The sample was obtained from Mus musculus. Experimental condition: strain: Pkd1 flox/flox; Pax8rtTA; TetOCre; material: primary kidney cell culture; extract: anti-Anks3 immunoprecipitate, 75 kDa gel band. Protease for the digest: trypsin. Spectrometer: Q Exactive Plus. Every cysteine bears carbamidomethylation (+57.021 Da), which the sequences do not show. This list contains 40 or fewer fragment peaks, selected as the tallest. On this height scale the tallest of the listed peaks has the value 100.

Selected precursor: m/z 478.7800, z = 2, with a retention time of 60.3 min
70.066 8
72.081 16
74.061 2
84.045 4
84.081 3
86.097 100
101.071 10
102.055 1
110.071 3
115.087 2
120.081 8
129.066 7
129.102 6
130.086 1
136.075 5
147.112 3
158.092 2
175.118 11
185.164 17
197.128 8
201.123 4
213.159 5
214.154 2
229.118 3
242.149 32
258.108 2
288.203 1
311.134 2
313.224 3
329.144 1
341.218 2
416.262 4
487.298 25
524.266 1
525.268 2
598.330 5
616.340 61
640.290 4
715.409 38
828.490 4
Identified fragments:
  72.081 imm V
  84.045 imm E-H2O
  86.097 imm L/I
  101.071 a2
  102.055 imm E
  129.066 b2
  158.092 y1-NH3
  175.118 y1
  185.164 int. LV-CO
  201.123 int. VE-CO
  213.159 int. LV
  214.154 a3
  229.118 int. VE
  242.149 b3
  288.203 y2
  311.134 int. EAQ-H2O
  313.224 a4
  329.144 int. EAQ
  341.218 b4
  416.262 y3
  487.298 y4
  598.330 y5-H2O
  616.340 y5
  715.409 y6
  828.490 y7
Rank 1: GALVEAQLR
Posterior probability: 99%
Intensity explained: 86%
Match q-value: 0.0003
From protein: Rab11 family-interacting protein 1 (Rab11fip1, Q9D620)
Position in protein: 467-475
Species: Mus musculus
Neutral mass: 955.545 Da
Residues the ladder does not order: G1-A2